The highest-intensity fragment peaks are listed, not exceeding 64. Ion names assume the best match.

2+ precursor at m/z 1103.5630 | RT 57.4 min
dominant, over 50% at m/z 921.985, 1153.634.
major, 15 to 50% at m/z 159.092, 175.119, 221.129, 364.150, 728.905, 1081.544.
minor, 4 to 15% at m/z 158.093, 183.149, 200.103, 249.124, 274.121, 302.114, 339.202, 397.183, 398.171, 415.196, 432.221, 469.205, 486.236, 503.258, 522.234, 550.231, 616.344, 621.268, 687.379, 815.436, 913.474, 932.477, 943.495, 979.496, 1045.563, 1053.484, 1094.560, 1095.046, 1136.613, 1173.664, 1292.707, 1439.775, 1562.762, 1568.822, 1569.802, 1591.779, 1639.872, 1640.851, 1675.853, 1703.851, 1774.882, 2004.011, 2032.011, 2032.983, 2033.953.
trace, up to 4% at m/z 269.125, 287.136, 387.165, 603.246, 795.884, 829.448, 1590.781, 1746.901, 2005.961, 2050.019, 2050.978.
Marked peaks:
mz,ion
921.985,y15++
1153.634,y10
728.905,y12++
175.119,y1
364.150,b3
221.129,a2
159.092,imm(W)
1053.484,b8
1095.046,p-NH3++
1292.707,y11-NH3
1439.775,y12-NH3
1568.822,y13-NH3
943.495,y8
1639.872,y14-NH3
249.124,b2
503.258,y4
2004.011,a17
687.379,y6
621.268,b5
1675.853,a14
979.496,y16++
302.114,DW internal
2032.011,b17
550.231,b4
815.436,y7
158.093,y1-NH3
522.234,a4
1094.560,p-H2O++
274.121,DW-CO internal
339.202,PIQ internal
1703.851,b14
913.474,y15-NH3++
1136.613,y10-NH3
415.196,y3-NH3
1774.882,b15
1591.779,b13 isotope
616.344,y5
486.236,y4-NH3
432.221,y3
200.103,QA internal
287.136,y2-NH3
795.884,b13++
387.165,WAE internal
1746.901,a15
1590.781,b13
Interpretation: TFDWAEFRPIQQALAQER (high, 99%)
Modified residues: none
Chemical formula: C100H148N28O29
Calculated mass: 2205.0967 Da
Intensity explained: 82%
Bonds covered: 13 of 17
From protein: Myosin phosphatase Rho-interacting protein (MPRIP, Q6WCQ1)
Residues: 542-559
Organism: Homo sapiens
Observed mass: 2205.111 Da

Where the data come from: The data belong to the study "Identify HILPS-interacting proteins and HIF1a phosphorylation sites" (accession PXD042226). Sample: Homo sapiens. Sample conditions: material: in vitro kinase reaction (recombinant GST-HIF1a); treatment: kinase: PLK1 T210D (active). Digestion protease: trypsin. MS2 spectra: HCD, acquired on Q Exactive.